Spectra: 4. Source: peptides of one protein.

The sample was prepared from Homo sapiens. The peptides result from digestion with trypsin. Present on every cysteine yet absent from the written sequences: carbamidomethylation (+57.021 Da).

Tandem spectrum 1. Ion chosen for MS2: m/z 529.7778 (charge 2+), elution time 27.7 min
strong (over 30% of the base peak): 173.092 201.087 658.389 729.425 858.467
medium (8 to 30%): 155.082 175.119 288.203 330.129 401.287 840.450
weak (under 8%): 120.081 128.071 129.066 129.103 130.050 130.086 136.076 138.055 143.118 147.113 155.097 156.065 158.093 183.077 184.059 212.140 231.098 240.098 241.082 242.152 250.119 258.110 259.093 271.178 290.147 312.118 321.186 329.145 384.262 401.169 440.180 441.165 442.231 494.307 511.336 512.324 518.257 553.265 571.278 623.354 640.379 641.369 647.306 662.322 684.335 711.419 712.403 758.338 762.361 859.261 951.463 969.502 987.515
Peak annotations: {"175.119": "y(1)", "288.203": "y(2)", "401.287": "y(3)", "658.389": "y(5)", "729.425": "y(6)", "858.467": "y(7)", "987.515": "y(8)", "201.087": "b(2)", "330.129": "b(3)", "401.169": "b(4)", "158.093": "y(1)-17", "271.178": "y(2)-17", "384.262": "y(3)-17", "511.336": "y(4)-18", "512.324": "y(4)-17", "640.379": "y(5)-18", "321.186": "y(5)-17^2", "711.419": "y(6)-18", "712.403": "y(6)-17", "840.450": "y(7)-18", "969.502": "y(8)-18", "183.077": "b(2)-18", "184.059": "b(2)-17", "312.118": "b(3)-18", "173.092": "a(2)", "231.098": "int(Q[+0.9840]E-28)", "240.098": "int(EQ-18)", "241.082": "int(Q[+0.9840]E-18)", "242.152": "int(QL)", "258.110": "int(EQ)", "259.093": "int(Q[+0.9840]E)", "329.145": "int(AEQ)", "442.231": "int(AEQL)"}
Possible peptides:
  AQ[+0.9840]EAEQLLR [0.99]

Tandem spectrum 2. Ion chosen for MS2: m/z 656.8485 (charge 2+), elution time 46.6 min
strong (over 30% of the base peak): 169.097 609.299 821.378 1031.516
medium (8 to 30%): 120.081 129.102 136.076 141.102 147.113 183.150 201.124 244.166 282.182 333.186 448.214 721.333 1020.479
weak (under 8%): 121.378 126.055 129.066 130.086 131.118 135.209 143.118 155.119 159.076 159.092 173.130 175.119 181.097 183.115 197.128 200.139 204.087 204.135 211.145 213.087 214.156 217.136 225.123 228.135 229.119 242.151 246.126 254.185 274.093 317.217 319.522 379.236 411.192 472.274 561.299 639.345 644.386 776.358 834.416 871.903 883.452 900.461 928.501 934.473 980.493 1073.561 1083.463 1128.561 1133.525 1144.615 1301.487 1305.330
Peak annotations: {"175.119": "y(1)", "609.299": "y(5)", "821.378": "y(7)", "411.192": "y(7)^2", "934.473": "y(8)", "1031.516": "y(9)", "1144.615": "y(10)", "169.097": "b(2)", "282.182": "b(3)", "379.236": "b(4)", "141.102": "a(2)", "254.185": "a(3)", "183.150": "int(IP-28)", "211.145": "int(IP)", "213.087": "int(PD)", "136.076": "Y immonium"}
Possible peptides:
  PAIPIPDPYSSR [0.99]

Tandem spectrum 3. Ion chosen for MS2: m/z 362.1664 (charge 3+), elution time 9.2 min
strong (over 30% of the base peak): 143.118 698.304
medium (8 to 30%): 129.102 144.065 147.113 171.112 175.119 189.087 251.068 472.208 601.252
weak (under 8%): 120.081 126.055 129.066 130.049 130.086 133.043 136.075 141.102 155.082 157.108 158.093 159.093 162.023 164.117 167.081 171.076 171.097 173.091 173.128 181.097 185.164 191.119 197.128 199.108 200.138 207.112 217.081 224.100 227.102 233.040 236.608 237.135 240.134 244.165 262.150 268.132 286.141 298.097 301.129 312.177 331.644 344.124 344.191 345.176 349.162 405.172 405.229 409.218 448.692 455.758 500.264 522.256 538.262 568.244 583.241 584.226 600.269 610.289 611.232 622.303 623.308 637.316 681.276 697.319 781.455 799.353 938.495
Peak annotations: {"175.119": "y(1)", "312.177": "y(2)", "472.208": "y(3)", "236.608": "y(3)^2", "601.252": "y(4)", "301.129": "y(4)^2", "698.304": "y(5)", "799.353": "y(6)", "171.112": "b(2)", "286.141": "b(3)", "157.108": "y(1)-18", "158.093": "y(1)-17", "583.241": "y(4)-18", "584.226": "y(4)-17", "681.276": "y(5)-17", "448.692": "y(7)-18^2", "268.132": "b(3)-18", "143.118": "a(2)", "181.097": "int(TP-18)", "189.087": "int(DT-28)", "199.108": "int(TP)", "217.081": "int(DT)", "227.102": "int(PQ[+0.9840])", "298.097": "int(CH)", "133.043": "C(cam) immonium"}
Possible peptides:
  GIDTPQ[+0.9840]CHR [0.99]

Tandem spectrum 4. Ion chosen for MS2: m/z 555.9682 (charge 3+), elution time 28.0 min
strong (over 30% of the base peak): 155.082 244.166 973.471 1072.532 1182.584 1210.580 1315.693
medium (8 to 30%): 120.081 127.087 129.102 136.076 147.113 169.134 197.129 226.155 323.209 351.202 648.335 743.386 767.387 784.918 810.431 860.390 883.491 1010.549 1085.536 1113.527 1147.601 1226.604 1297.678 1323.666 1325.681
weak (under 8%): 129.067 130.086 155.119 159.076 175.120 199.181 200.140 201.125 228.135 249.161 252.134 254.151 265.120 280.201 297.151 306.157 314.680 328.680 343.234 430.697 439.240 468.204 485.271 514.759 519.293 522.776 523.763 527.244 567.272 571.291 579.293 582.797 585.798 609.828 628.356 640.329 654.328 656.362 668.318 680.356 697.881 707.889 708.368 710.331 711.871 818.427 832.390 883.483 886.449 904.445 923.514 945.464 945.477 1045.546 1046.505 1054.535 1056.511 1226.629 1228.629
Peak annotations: {"147.113": "y(1)", "244.166": "y(2)", "343.234": "y(3)", "810.431": "y(7)", "923.514": "y(8)", "1010.549": "y(9)", "1147.601": "y(10)", "609.828": "y(11)^2", "1315.693": "y(12)", "707.889": "y(13)^2", "784.918": "y(15)^2", "155.082": "b(2)", "252.134": "b(3)", "351.202": "b(4)", "519.293": "b(6)", "328.680": "b(7)^2", "743.386": "b(8)", "1210.580": "b(12)", "1323.666": "b(13)", "711.871": "b(14)^2", "129.102": "y(1)-18", "130.086": "y(1)-17", "226.155": "y(2)-18", "1297.678": "y(12)-18", "127.087": "a(2)", "323.209": "a(4)", "1182.584": "a(12)", "169.134": "int(PV-28)", "197.129": "int(PV)", "201.125": "int(SL)", "254.151": "int(GPV)", "306.157": "int(PAH)", "468.204": "int(LCGH)"}
Possible peptides:
  PGPVPAHSLCGHLVPK [0.99]

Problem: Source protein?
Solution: Laminin subunit beta-2 (LAMB2, P55268).